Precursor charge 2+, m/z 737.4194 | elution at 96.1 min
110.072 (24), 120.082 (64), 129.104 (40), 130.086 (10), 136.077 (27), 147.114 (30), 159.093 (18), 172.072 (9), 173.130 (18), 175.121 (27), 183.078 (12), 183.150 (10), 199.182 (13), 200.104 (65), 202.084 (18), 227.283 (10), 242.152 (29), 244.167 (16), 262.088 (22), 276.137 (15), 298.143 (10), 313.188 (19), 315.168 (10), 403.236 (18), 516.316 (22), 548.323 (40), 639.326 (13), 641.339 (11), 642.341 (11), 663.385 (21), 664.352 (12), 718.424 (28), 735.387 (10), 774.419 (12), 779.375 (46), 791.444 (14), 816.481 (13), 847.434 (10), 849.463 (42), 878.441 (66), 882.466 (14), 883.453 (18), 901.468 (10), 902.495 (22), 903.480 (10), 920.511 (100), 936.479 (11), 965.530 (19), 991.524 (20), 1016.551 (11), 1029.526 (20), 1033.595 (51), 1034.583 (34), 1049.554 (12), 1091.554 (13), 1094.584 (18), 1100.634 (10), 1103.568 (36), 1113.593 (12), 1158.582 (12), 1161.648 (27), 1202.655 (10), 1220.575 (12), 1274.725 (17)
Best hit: AQLQIAMGIPLYR
Probability: 99%
Formula: C67H112N18O17S
Error: +4.7 ppm
Matched intensity: 34%
Cleavages seen: 8 of 12
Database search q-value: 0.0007
Protein match: Acetyl-CoA carboxylase 1 (ACACA, Q13085)
Species: Homo sapiens
Measured neutral mass: 1472.824 Da
Matched peaks:
m/z 920.511: y8
m/z 200.104: b2
m/z 1033.595: y9
m/z 849.463: y7
m/z 548.323: y4
m/z 718.424: y6
m/z 136.077: Imm-Y
m/z 1161.648: y10
m/z 175.121: y1
m/z 313.188: b3
m/z 1274.725: y11
m/z 183.078: b2-NH3
m/z 1016.551: y9-NH3
m/z 903.480: y8-NH3

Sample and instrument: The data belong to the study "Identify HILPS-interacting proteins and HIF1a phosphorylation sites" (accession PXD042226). In terms of species, the sample is from Homo sapiens. Conditions of this sample: material: RNA pull-down eluate; treatment: bait: biotinylated sense HILPS RNA. Protease: trypsin. Instrument used: Q Exactive. Fragmentation used: HCD.